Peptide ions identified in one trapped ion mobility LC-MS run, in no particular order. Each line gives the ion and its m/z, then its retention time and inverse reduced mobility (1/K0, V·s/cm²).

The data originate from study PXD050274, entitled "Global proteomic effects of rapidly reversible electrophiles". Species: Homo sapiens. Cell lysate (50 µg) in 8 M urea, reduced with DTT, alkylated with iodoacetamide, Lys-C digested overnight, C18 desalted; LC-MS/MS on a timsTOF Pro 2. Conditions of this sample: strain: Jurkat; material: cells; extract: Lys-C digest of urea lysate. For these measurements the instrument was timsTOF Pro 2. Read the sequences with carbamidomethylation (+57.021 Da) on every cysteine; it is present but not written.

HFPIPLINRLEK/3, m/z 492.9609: 34.4 min, 1/K0 0.826
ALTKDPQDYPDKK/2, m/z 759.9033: 15.8 min, 1/K0 0.994
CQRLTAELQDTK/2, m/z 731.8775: 21.1 min, 1/K0 1.002
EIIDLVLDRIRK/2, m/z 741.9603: 39.3 min, 1/K0 1.021
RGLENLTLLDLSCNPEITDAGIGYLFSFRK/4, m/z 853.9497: 50.3 min, 1/K0 1.093
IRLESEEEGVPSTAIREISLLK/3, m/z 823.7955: 37.9 min, 1/K0 1.083
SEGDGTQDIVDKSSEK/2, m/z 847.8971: 17.8 min, 1/K0 1.035
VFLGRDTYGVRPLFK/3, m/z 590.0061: 32.1 min, 1/K0 0.910
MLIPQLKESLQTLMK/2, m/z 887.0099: 43.2 min, 1/K0 1.180
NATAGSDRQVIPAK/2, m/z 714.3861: 17.1 min, 1/K0 0.999
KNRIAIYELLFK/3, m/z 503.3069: 37.3 min, 1/K0 0.763
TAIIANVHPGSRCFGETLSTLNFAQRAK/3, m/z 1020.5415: 34.0 min, 1/K0 1.201
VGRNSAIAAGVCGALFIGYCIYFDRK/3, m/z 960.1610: 46.0 min, 1/K0 1.158
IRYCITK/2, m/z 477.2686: 19.3 min, 1/K0 0.837
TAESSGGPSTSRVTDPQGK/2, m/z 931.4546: 16.2 min, 1/K0 1.079
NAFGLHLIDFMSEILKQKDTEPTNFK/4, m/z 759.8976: 49.1 min, 1/K0 0.949
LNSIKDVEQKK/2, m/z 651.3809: 16.4 min, 1/K0 0.974
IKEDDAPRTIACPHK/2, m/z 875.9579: 16.7 min, 1/K0 1.090
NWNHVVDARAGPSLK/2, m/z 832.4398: 24.0 min, 1/K0 1.078
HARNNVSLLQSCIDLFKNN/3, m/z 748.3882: 35.7 min, 1/K0 0.918
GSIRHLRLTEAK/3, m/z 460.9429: 16.6 min, 1/K0 0.792
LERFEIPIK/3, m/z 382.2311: 31.5 min, 1/K0 0.747
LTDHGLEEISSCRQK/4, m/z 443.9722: 21.2 min, 1/K0 0.754
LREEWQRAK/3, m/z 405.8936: 16.0 min, 1/K0 0.714
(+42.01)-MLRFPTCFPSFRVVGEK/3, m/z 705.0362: 45.2 min, 1/K0 0.954
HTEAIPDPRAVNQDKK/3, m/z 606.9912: 18.5 min, 1/K0 0.890
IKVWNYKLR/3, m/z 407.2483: 24.5 min, 1/K0 0.725
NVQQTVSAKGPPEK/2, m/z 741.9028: 16.7 min, 1/K0 1.022
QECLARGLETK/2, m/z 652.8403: 20.2 min, 1/K0 0.970
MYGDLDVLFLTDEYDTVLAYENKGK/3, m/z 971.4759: 51.0 min, 1/K0 1.125
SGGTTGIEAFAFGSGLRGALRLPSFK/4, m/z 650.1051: 44.0 min, 1/K0 0.933
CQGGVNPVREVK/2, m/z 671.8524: 17.9 min, 1/K0 0.992
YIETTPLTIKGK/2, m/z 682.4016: 25.9 min, 1/K0 1.001
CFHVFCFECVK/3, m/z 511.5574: 34.7 min, 1/K0 0.814
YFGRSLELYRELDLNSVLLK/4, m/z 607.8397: 42.4 min, 1/K0 0.896
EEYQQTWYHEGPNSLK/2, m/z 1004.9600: 27.3 min, 1/K0 1.125
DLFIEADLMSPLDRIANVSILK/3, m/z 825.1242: 53.8 min, 1/K0 1.050
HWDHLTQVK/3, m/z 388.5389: 19.1 min, 1/K0 0.757
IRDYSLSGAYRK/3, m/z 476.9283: 20.1 min, 1/K0 0.820
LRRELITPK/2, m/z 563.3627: 17.4 min, 1/K0 0.941
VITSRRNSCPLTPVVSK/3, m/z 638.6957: 20.7 min, 1/K0 0.893
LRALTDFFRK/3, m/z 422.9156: 31.6 min, 1/K0 0.739
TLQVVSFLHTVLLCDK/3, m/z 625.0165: 48.1 min, 1/K0 0.881
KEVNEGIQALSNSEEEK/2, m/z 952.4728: 23.3 min, 1/K0 1.124
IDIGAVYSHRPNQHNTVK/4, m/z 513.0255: 22.8 min, 1/K0 0.839
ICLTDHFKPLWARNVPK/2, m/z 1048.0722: 32.3 min, 1/K0 1.196
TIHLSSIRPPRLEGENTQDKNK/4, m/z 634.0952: 24.8 min, 1/K0 0.914
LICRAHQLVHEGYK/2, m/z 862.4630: 17.8 min, 1/K0 1.095
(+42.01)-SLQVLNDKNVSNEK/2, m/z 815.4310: 29.0 min, 1/K0 1.092
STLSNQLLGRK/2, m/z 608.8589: 24.0 min, 1/K0 0.954
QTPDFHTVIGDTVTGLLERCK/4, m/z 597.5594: 43.8 min, 1/K0 0.918
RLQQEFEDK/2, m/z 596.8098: 17.8 min, 1/K0 0.919
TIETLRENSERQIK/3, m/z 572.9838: 20.0 min, 1/K0 0.845
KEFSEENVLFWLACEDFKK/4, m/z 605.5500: 43.7 min, 1/K0 0.859
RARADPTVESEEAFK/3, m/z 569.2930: 19.8 min, 1/K0 0.884
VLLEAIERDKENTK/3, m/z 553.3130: 24.5 min, 1/K0 0.841
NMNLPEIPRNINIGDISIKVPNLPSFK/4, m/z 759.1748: 47.2 min, 1/K0 1.018
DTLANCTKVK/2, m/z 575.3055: 16.7 min, 1/K0 0.928
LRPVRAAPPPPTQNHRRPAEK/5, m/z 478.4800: 14.1 min, 1/K0 0.784
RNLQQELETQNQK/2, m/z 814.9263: 20.6 min, 1/K0 1.035
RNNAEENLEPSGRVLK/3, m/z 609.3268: 20.4 min, 1/K0 0.907